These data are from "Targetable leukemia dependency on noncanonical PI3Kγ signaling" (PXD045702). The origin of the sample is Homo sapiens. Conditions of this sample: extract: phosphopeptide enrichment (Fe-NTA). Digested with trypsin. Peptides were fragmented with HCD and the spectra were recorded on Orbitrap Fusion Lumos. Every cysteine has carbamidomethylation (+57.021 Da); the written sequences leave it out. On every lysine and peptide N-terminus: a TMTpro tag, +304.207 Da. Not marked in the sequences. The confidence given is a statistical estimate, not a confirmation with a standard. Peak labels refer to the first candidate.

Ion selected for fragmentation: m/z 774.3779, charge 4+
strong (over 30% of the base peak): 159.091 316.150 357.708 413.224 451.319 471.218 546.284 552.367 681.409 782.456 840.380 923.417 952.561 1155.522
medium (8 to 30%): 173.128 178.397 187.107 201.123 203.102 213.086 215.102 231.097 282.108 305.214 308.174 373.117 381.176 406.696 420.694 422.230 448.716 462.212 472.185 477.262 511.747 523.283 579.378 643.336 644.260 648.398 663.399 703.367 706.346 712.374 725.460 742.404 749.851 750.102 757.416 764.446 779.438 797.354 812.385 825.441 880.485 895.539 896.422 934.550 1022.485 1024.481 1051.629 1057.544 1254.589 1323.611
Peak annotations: 451.319 y1, 552.367 y2, 681.409 y3, 782.456 y4, 895.539 y5, 952.561 y6, 1051.629 y7, 712.374 y10++, 477.262 b2, 644.260 b3, 840.380 b5, 1155.522 b8, 1254.589 b9, 663.399 y3-H2O, 764.446 y4-H2O, 934.550 y6-H2O, 703.367 y10-H2O++, 546.284 b3-H3PO4, 643.336 b4-H3PO4, 742.404 b5-H3PO4, 923.417 b6-H2O, 1022.485 b7-H2O, 1057.544 b8-H3PO4, 1323.611 b10-H2O, 812.385 a5, 173.128 internal VT-CO, 187.107 internal VS, 201.123 internal VT, 203.102 internal TE-CO, 213.086 internal PD, 215.102 internal VD, 231.097 internal TE, 316.150 internal TVD, 373.117 internal PDC, 472.185 internal PDCV, 159.091 imm W, 305.214 tag ion
Top candidate: GDS(+79.97)PVTVDVSWGSPDCVGLTETK
Reliability: 0.99
Also possible: nothing close
Theoretical neutral mass: 3093.4863 Da
Error: -1.2 ppm
Intensity explained: 68%
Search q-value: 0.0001
Protein: Stromal interaction molecule 2 (STIM2, Q9P246)